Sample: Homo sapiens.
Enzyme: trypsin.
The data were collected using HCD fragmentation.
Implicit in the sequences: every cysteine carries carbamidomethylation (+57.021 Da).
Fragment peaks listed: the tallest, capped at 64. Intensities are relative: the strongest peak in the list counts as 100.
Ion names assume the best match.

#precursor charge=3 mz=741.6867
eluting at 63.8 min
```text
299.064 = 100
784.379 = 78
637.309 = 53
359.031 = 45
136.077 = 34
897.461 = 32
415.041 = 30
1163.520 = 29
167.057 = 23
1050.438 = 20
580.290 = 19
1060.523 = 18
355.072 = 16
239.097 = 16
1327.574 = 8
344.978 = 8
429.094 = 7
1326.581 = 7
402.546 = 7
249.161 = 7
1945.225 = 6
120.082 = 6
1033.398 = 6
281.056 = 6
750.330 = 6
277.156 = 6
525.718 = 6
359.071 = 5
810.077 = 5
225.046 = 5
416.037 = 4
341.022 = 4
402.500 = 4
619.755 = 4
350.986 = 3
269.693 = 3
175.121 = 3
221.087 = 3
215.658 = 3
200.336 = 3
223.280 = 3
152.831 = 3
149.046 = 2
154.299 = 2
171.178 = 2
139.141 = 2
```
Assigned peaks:
| m/z | ion |
|---|---|
| 175.121 | y1 +R |
| 580.290 | y5 |
| 637.309 | y6 +G |
| 784.379 | y7 +F |
| 897.461 | y8 +I |
| 1060.523 | y9 +Y |
| 750.330 | b7 |
| 1050.438 | b10 +NGE |
| 525.718 | b10(2+) |
| 1163.520 | b11 +L |
| 1326.581 | b12 +Y |
| 1033.398 | b10-17 |
| 249.161 | int LY-28 |
| 277.156 | int LY |
| 120.082 | F immonium |
| 136.077 | Y immonium |
| 1327.574 | b12+i |
Sequence: SHSAFGYNGELYIFGGYNAR
Match probability: 0.90
Alternatives: none found
Calculated monoisotopic mass: 2222.0181 Da | Mass error: +9.1 ppm | Matched intensity: 51% | From protein: Kelch domain-containing protein 3 (KLHDC3, Q9BQ90) | Residues: 241-260 | Measured neutral mass: 2222.038 Da | Residues whose order the peaks leave open: S1-Y7, N8-E10, G16-A19